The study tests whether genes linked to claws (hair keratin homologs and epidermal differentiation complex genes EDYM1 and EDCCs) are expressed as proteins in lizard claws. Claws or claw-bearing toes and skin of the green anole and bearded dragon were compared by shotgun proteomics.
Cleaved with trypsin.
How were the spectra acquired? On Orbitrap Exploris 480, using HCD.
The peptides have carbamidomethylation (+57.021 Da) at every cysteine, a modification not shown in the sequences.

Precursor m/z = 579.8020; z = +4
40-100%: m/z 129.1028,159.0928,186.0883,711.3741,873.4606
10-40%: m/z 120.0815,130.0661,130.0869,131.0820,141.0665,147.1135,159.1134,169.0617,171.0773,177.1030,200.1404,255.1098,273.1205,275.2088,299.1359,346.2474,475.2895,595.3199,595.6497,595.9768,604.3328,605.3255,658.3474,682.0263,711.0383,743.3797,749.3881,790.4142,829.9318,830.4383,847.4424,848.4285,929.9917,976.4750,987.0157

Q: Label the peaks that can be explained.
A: 147.1135 -> y1 | 275.2088 -> y2 | 346.2474 -> y3 | 475.2895 -> y4 | 604.3328 -> y5 | 790.4142 -> y6 | 847.4424 -> y7 | 976.4750 -> y8 | 829.9318 -> y13 2+ | 873.4606 -> y14 2+ | 929.9917 -> y15 2+ | 987.0157 -> y16 2+ | 658.3474 -> y16 3+ | 682.0263 -> y17 3+ | 711.0383 -> y18 3+ | 186.0883 -> b2 | 273.1205 -> b3 | 129.1028 -> y1-H2O | 130.0869 -> y1-NH3 | 169.0617 -> b2-NH3 | 255.1098 -> b3-H2O | 848.4285 -> b15-NH3 2+ | 200.1404 -> int. AK | 159.0928 -> Imm-W | 830.4383 -> y13 2+ isotope

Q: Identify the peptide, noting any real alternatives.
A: ANSANISHRLYIEGWEEAKK, secure

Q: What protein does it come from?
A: Nebulin isoform X1 (NEB, A0ABM5F1Q5, Pogona vitticeps), residues 3716 to 3735.

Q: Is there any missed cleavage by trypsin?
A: The enzyme failed to cut after R9 and K19, giving a count of 2.